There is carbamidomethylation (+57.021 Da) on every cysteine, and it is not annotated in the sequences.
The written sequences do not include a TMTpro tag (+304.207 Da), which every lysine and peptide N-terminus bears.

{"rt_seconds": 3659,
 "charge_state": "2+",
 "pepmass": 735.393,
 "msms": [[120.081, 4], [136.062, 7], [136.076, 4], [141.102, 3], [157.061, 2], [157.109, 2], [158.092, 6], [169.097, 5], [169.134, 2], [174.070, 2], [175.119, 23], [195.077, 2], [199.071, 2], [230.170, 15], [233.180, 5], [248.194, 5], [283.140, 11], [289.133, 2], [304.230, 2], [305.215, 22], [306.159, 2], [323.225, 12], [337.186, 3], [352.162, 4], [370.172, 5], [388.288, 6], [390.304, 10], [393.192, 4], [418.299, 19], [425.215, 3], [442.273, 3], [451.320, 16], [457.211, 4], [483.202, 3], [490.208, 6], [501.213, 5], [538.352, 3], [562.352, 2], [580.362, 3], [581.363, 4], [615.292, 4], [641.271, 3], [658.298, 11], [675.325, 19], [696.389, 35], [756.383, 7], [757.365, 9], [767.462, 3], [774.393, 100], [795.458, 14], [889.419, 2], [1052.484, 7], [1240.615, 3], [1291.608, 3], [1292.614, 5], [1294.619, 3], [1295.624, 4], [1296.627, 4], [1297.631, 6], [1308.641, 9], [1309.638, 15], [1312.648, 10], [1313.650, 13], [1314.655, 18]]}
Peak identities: y1 +R 175.119, y2 +M 306.159, y3 +S 393.192, y6 +PAN 675.325, y7 +V 774.393, y8 +D 889.419, y9 +Y 1052.484, b1 +L 418.299, b2 +Y 581.363, b3 +D 696.389, b4 +V 795.458, y1-H2O 157.109, y1-NH3 158.092, y2-NH3 289.133, y4-NH3 490.208, y6-NH3 658.298, y7-H2O 756.383, y7-NH3 757.365, a1 390.304, a4 767.462, internal PA-CO 141.102, internal PA 169.097, internal PAN 283.140, internal PANS 370.172, internal PANSM 501.213, Imm-Y 136.076, intact tag 305.215
Candidate sequences:
1) LYDVPANSMR - confident
Elemental formula: C58[13C]7H105N15[15N]2O19S; Theoretical neutral mass: 1468.7669 Da; Backbone bonds with an ion: 7 of 9; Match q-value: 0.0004; Source protein: Mitotic checkpoint protein BUB3 (Bub3, Q9WVA3)

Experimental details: Taxonomy: Mus musculus. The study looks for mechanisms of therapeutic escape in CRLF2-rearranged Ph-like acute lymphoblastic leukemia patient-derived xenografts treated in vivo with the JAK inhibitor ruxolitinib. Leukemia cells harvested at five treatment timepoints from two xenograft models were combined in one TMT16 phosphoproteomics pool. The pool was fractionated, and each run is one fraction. Experimental condition: run type: fraction series; material: leukemia cells from xenograft; health: CRLF2-rearranged Ph-like B-cell acute lymphoblastic leukemia; treatment: ruxolitinib in vivo; extract: TiO2 phosphopeptide enrichment; mixed channels: ruxolitinib 0, 3, 7, 28, 56 days in two xenograft models; fraction: 13. Cleaved with trypsin. MS instrument: Q Exactive HF | fragmentation: HCD.